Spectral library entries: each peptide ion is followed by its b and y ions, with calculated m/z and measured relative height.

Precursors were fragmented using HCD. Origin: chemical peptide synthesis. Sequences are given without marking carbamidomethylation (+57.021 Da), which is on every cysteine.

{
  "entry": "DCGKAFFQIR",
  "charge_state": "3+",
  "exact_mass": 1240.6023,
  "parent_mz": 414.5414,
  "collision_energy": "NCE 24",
  "mz": [144.605, 175.119, 208.634, 266.613, 276.065, 282.169, 288.203, 333.086, 340.147, 355.703, 413.681, 416.262, 455.269, 461.181, 483.780, 532.218, 563.330, 563.795, 679.287, 710.398, 781.436, 826.355],
  "h": [8, 138, 28, 8, 240, 130, 380, 10, 23, 24, 20, 870, 82, 43, 1000, 115, 651, 231, 229, 301, 534, 37],
  "ion": ["y2^2+", "y1", "y3^2+", "b5^2+", "b2", "y4^2+", "y2", "b3", "b6^2+", "y5^2+", "b7^2+", "y3", "y7^2+", "b4", "y8^2+", "b5", "y4", "y9^2+", "b6", "y5", "y6", "b7"]
}

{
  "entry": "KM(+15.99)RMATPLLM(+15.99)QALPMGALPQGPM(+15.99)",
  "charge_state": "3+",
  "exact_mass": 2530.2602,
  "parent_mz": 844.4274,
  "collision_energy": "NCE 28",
  "mz": [166.053, 263.106, 320.127, 545.239, 658.323, 667.343, 702.862, 759.404, 937.480, 945.501, 994.022, 1014.475, 1106.577, 1135.088],
  "h": [129, 1000, 416, 544, 61, 35, 148, 191, 133, 70, 408, 125, 177, 129],
  "ion": ["y1", "y2", "y3", "y5", "y6", "b11^2+", "b12^2+", "b13^2+", "b17^2+", "b8", "b18^2+", "y10", "b20^2+", "b21^2+"]
}

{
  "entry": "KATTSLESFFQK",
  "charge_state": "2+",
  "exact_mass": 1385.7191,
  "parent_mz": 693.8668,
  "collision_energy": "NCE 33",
  "mz": [147.113, 200.139, 422.240, 569.308, 656.340, 785.383, 818.425, 898.467, 965.494, 985.499, 1086.547, 1112.562, 1187.594, 1240.621, 1258.631],
  "h": [1000, 117, 56, 28, 106, 51, 45, 47, 103, 134, 100, 163, 135, 61, 236],
  "ion": ["y1", "b2", "y3", "y4", "y5", "y6", "b8", "y7", "b9", "y8", "y9", "b10", "y10", "b11", "y11"]
}

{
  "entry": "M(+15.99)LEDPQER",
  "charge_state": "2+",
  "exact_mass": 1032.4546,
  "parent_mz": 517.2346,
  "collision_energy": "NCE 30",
  "mz": [175.119, 261.127, 265.140, 304.162, 322.654, 390.169, 432.220, 443.717, 505.196, 529.273, 644.300, 773.342, 886.427],
  "h": [67, 221, 53, 36, 3, 129, 25, 3, 65, 1000, 289, 592, 108],
  "ion": ["y1", "b2", "y4^2+", "y2", "y5^2+", "b3", "y3", "y7^2+", "b4", "y4", "y5", "y6", "y7"]
}

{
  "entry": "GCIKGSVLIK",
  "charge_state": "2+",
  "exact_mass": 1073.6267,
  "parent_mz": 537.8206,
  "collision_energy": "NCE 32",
  "mz": [147.113, 218.059, 260.197, 331.143, 372.753, 373.281, 408.226, 429.295, 459.238, 472.349, 509.310, 516.260, 559.381, 603.292, 616.403, 702.360, 744.498, 815.444, 857.582, 928.528],
  "h": [920, 1000, 565, 156, 86, 115, 27, 130, 42, 23, 171, 80, 70, 136, 833, 595, 851, 857, 419, 186],
  "ion": ["y1", "b2", "y2", "b3", "y7^2+", "y3", "b8^2+", "y8^2+", "b4", "y4", "y9^2+", "b5", "y5", "b6", "y6", "b7", "y7", "b8", "y8", "b9"]
}

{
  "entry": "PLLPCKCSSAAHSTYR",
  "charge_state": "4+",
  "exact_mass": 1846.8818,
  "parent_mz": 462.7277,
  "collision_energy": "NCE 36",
  "mz": [175.119, 211.144, 324.228, 332.164, 338.182, 367.683, 403.201, 435.222, 439.230, 446.717, 476.543, 490.233, 508.894, 522.254, 526.262, 557.773, 570.249, 634.296, 663.321, 714.311, 734.358, 762.838, 805.395, 892.427, 979.459, 1139.490],
  "h": [457, 729, 184, 313, 104, 122, 34, 45, 213, 87, 91, 145, 279, 30, 1000, 28, 167, 150, 540, 188, 319, 90, 228, 212, 268, 270],
  "ion": ["y1", "b2", "b3", "y5^2+", "y2", "y6^2+", "y7^2+", "b7^2+", "y3", "y8^2+", "y12^3+", "y9^2+", "y13^3+", "b9^2+", "y4", "b10^2+", "y10^2+", "y11^2+", "y5", "y12^2+", "y6", "y13^2+", "y7", "y8", "y9", "y10"]
}

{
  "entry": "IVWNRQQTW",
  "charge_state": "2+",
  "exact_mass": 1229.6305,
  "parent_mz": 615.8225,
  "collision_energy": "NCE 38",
  "mz": [205.097, 213.160, 306.145, 669.383, 718.363, 797.442, 832.406, 925.500, 1018.485, 1026.548, 1117.554],
  "h": [243, 147, 193, 70, 103, 57, 427, 75, 1000, 26, 202],
  "ion": ["y1", "b2", "y2", "b5", "y5", "b6", "y6", "b7", "y7", "b8", "y8"]
}

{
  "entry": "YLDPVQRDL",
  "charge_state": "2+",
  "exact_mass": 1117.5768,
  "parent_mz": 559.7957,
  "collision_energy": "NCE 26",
  "mz": [132.102, 247.129, 277.155, 315.682, 364.208, 392.182, 403.230, 421.722, 478.264, 489.234, 494.248, 531.289, 588.303, 630.357, 716.361, 727.410, 842.437, 872.462, 955.521, 987.489],
  "h": [5, 6, 304, 7, 223, 314, 43, 180, 14, 6, 11, 97, 11, 59, 10, 1000, 828, 5, 71, 5],
  "ion": ["y1", "y2", "b2", "y5^2+", "y6^2+", "b3", "y3", "y7^2+", "y8^2+", "b4", "b8^2+", "y4", "b5", "y5", "b6", "y6", "y7", "b7", "y8", "b8"]
}